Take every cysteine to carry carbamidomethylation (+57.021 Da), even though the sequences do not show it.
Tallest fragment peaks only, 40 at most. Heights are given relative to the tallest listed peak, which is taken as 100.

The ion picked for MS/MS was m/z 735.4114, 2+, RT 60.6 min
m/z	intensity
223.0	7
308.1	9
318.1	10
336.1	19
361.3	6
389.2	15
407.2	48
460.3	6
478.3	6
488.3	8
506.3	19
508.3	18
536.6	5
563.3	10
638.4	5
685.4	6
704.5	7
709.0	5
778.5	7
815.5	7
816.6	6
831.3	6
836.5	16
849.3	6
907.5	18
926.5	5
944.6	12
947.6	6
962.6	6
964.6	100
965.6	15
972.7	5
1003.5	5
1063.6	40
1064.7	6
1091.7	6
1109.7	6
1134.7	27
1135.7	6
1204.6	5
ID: (fo)-HGLAVGANTIFLTK (0.80); or other (0.20)
Measured neutral mass: 1468.808 Da
Interpreted peaks: 223.0 = b2 | 308.1 = a3 | 318.1 = b3-H2O | 336.1 = b3 | 361.3 = y3 | 389.2 = b4-H2O | 407.2 = b4 | 478.3 = a5 | 488.3 = b5-H2O | 506.3 = b5 | 508.3 = y4 | 563.3 = b6 | 704.5 = y6-H2O | 831.3 = b9-H2O | 836.5 = y7 | 849.3 = b9 | 907.5 = y8 | 944.6 = b10-H2O | 947.6 = y9-NH3 | 962.6 = b10 | 964.6 = y9 | 965.6 = y9 M+1 | 1063.6 = y10 | 1064.7 = y10 M+1 | 1091.7 = b11-H2O | 1109.7 = b11 | 1134.7 = y11 | 1135.7 = y11 M+1 | 1204.6 = b12-H2O

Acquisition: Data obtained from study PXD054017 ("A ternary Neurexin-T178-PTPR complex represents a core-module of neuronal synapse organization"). The study's record names Mus musculus and Rattus norvegicus. Sample conditions: material: brain membrane fraction; treatment: affinity purification with anti-NRX1-3; method: Orbitrap Elite, CID top10. The enzyme used for digestion was trypsin. Peptides were fragmented with CID. Fragment m/z values are accurate only to about 0.5.